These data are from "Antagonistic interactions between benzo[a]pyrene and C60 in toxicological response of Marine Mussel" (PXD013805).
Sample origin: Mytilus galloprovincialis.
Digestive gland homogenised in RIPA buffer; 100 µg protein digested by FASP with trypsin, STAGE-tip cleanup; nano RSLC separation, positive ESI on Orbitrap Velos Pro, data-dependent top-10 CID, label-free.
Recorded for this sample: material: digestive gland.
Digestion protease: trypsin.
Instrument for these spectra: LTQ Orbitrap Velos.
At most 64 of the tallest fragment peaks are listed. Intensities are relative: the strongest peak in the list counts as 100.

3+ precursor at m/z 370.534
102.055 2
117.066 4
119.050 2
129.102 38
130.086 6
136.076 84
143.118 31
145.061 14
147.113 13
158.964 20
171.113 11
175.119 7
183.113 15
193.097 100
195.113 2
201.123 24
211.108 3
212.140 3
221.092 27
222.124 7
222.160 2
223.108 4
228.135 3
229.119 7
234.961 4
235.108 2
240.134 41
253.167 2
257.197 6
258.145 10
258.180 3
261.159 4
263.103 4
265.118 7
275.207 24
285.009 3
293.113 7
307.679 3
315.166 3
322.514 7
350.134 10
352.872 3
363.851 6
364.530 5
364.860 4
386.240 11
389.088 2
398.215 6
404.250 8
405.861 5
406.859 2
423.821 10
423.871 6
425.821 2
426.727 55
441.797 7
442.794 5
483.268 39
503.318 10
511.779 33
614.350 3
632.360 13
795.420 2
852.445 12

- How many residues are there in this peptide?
  A total of 10 residues.

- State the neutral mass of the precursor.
  1108.580 Da = 3 × (m/z − 1.00728).

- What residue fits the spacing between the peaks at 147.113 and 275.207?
  The gap equals 128.094 and corresponds to lysine (K), which has a residue mass of 128.095.

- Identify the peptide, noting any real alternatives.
    SGLGYEVEKK (0.99)

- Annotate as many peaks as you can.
  102.055 (immonium E); 117.066 (a2); 129.102 (y1-H2O); 130.086 (y1-NH3); 136.076 (immonium Y); 143.118 (int GL-CO); 145.061 (b2); 147.113 (y1); 171.113 (int GL); 193.097 (int GY-CO); 201.123 (int EV-CO); 211.108 (int EV-H2O); 221.092 (int GY); 228.135 (int GLG); 229.119 (int EV); 240.134 (b3-H2O); 257.197 (y2-H2O); 258.145 (b3); 258.180 (y2-NH3); 265.118 (int YE-CO); 275.207 (y2); 293.113 (int YE); 307.679 (y5-H2O 2+); 315.166 (b4); 322.514 (y8 3+); 350.134 (int GYE); 364.530 (precursor-H2O 3+); 364.860 (precursor-NH3 3+); 386.240 (y3-H2O); 398.215 (y6 2+); 404.250 (y3); 426.727 (y7 2+); 483.268 (y8 2+); 503.318 (y4); 511.779 (y9 2+); 614.350 (y5-H2O); 632.360 (y5); 795.420 (y6); 852.445 (y7)